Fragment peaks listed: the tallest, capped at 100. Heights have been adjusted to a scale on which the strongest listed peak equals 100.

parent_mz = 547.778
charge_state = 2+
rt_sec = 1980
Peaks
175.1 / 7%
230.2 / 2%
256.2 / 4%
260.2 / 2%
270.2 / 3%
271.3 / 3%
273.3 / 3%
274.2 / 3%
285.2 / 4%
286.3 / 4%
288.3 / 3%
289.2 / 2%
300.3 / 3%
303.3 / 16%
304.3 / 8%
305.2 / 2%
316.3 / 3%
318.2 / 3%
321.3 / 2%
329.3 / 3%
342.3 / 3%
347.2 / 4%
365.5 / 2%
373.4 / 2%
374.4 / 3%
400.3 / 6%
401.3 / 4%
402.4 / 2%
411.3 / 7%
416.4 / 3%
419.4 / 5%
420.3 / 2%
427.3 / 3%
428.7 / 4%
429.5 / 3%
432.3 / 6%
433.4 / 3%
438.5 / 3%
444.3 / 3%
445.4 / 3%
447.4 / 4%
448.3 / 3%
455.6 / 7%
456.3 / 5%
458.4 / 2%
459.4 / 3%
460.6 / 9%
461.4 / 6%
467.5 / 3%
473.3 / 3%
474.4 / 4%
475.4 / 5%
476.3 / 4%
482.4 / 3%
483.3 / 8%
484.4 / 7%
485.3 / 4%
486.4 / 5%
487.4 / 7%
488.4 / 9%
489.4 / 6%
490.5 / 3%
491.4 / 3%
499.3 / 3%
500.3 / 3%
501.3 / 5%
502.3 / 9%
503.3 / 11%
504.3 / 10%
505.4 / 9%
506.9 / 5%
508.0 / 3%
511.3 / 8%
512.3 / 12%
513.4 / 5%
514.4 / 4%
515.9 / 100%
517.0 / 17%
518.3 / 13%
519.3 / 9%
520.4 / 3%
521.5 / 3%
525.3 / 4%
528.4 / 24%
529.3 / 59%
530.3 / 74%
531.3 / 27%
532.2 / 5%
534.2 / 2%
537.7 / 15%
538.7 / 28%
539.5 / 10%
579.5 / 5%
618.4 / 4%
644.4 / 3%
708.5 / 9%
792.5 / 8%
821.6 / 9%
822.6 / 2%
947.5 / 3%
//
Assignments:
y2 +KR 303.3
y3 +E 432.3
y4 +M(+15.99) 579.5
y5 +E 708.5
y6 +L 821.6
b3 +SSV 274.2
b7 792.5
b3-H2O 256.2
a5 488.4
parent-H2O^2+ 538.7
y6 isotope 822.6
Candidates:
#1 SSVLEM(+15.99)EKR - confident
Formula: C44H79N13O17S; Backbone bonds with an ion: 5 of 8; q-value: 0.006; Source protein: Protein phosphatase 1 regulatory subunit 12B (PPP1R12B, O60237); Species: Homo sapiens; Measured neutral mass: 1093.541 Da; Order not shown by the fragments: S1-V3, K8-R9

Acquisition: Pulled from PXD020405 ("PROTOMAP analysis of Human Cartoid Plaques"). The biological source of the sample is Homo sapiens. Recorded for this sample: material: carotid atherosclerotic plaque tissue; clinical group: carotid atherosclerosis; method: SDS-PAGE in-gel tryptic digest, label-free LC-MS/MS; fraction: gel band 21. Proteins were proteolysed with trypsin. The spectra were recorded with CID fragmentation. Low-resolution MS/MS; allow 0.5 m/z on fragment masses.